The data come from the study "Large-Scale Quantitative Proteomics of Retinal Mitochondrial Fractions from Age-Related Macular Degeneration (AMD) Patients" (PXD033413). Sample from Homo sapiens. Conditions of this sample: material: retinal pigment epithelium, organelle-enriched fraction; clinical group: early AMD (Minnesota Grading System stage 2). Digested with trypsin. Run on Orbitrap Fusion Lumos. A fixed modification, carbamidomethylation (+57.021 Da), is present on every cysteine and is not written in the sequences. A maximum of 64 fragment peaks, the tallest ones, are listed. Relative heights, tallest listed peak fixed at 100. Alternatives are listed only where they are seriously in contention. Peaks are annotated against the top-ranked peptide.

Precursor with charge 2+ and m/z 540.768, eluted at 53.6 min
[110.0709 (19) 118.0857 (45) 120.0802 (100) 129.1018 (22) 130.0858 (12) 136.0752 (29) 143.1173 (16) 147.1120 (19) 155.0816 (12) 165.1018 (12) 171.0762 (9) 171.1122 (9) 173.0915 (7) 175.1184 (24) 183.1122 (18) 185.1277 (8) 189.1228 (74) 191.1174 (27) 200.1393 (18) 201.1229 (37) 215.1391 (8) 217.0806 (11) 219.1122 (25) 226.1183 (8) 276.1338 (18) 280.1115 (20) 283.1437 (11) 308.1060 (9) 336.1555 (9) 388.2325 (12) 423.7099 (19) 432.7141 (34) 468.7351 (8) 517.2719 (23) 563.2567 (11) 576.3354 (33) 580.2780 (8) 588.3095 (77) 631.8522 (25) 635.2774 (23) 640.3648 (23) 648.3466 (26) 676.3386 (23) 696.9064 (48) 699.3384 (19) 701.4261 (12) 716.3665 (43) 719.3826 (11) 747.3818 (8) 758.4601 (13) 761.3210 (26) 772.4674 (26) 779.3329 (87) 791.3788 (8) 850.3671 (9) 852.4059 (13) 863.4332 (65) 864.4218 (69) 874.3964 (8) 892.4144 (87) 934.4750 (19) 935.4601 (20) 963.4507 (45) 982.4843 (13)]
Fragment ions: 120.08 (Imm-F), 779.33 (b7), 892.41 (b8), 189.12 (y2), 864.42 (a8), 118.09 (y1), 963.45 (b9), 761.32 (b7-H2O), 635.28 (b5), 935.46 (a9), 217.08 (b2), 336.16 (a3), 171.11 (y2-H2O), 874.40 (b8-H2O)
First choice: TDFRDGSIAV
Estimated probability: 99%
Calculated mass: 1079.5247 Da; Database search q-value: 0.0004; Protein match: 2-hydroxyacyl-CoA lyase 2 (ILVBL, A1L0T0); Position in protein: 623-632; Neutral mass: 1079.521 Da